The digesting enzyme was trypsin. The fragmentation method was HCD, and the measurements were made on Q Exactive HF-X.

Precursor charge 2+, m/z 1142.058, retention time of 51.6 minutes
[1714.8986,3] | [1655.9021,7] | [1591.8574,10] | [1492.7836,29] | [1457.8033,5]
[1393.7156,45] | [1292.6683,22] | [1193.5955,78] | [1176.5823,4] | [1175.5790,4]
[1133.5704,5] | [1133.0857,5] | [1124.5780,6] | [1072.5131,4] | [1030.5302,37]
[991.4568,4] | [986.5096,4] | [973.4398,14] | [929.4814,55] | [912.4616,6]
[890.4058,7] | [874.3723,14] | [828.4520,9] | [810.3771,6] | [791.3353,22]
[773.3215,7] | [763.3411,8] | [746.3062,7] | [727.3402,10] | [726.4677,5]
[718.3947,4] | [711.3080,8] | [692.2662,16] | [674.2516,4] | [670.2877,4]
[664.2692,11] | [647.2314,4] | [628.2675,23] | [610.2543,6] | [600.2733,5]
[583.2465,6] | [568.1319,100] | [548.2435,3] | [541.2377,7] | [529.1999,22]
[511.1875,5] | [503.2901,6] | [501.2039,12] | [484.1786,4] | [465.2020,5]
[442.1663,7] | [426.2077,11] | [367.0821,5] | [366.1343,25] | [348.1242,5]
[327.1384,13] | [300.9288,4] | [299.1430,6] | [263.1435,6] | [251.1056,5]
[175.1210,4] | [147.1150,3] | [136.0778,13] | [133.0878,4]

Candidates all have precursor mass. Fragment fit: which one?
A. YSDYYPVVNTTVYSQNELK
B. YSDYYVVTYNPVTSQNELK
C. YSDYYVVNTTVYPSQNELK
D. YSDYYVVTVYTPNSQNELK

It's D: YSDYYVVTVYTPNSQNELK. In terms of matched b and y ions, the counts are 7 for A, 13 for B, 11 for C and 16 for D.

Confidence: 0.99
Fragment ions: imm(Y) at 136.0778 | y1 at 147.1150 | b2 at 251.1056 | internal YV at 263.1435 | internal YY-CO at 299.1430 | internal YY at 327.1384 | b3-H2O at 348.1242 | b3 at 366.1343 | internal YYV at 426.2077 | internal DYY at 442.1663 | a4 at 501.2039 | y4 at 503.2901 | b4-H2O at 511.1875 | b4 at 529.1999 | internal DYYV at 541.2377 | a5 at 664.2692 | internal PNSQNE at 670.2877 | b5-H2O at 674.2516 | b5 at 692.2662 | a6 at 763.3411 | b6-H2O at 773.3215 | b6 at 791.3353 | b7 at 890.4058 | y8-NH3 at 912.4616 | y8 at 929.4814 | b8-H2O at 973.4398 | b8 at 991.4568 | y9 at 1030.5302 | b9-H2O at 1072.5131 | y10-H2O at 1175.5790 | y10-H2O M+1 at 1176.5823 | y10 at 1193.5955 | y11 at 1292.6683 | y12 at 1393.7156 | y13 at 1492.7836 | y14 at 1591.8574